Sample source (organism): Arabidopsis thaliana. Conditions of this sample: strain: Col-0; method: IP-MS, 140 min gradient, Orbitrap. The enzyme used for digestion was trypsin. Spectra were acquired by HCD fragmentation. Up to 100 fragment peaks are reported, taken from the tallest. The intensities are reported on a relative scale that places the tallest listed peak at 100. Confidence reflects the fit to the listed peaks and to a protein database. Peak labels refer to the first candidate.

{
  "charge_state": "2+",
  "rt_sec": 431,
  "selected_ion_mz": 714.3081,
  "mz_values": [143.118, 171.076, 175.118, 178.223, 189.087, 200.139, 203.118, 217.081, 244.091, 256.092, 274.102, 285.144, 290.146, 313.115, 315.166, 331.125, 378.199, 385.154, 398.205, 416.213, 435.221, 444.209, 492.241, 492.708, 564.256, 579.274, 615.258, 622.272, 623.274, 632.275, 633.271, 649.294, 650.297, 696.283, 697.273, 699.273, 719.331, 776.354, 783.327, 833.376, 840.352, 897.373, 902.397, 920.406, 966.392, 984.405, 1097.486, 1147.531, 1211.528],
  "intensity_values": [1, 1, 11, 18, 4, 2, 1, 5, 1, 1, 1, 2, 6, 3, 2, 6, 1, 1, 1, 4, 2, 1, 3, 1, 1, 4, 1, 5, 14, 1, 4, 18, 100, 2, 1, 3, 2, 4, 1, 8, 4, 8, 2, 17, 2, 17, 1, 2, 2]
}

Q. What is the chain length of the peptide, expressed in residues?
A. Peptide length = 17 residues.

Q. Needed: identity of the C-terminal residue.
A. It is lysine (K).

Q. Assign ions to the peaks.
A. y4 = 378.199, y5 +G = 435.221, y6 +G = 492.241, y7 +S = 579.274, y9 +GM(ox) = 783.327, y10 +G = 840.352, y11 +G = 897.373, y12 +S = 984.405, y12^2+ = 492.708, y13 +I = 1097.486, y15 +GG = 1211.528, b2 +SE = 217.081, b3 +G = 274.102, b4 +G = 331.125, b5 +I = 444.209, y9-CH4SO = 719.331, y10-CH4SO = 776.354, y11-CH4SO = 833.376, y12-CH4SO = 920.406, y12-H2O = 966.392, y15-CH4SO = 1147.531, b3-H2O = 256.092, b4-H2O = 313.115, a2 = 189.087, a5 = 416.213, internal-EGG = 244.091, internal-GGIS = 315.166

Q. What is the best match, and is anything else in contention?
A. {"SEGGISGGGM(ox)SGGSGSK": "99%"}

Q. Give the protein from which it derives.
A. Tapetal oleosin GRP-17 (GRP17, Q9LY09), residues 402 to 418; the same sequence is also encoded elsewhere (other genes: 6).

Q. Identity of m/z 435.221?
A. That peak, m/z 435.221, is y5: the last 5 residues (GSGSK), charge 1+.

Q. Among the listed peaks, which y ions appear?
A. y4, y5, y6, y7, y9, y10, y11, y12, y13 and y15.

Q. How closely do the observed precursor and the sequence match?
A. m/z (calc) = 714.3070; error = +1.5 ppm.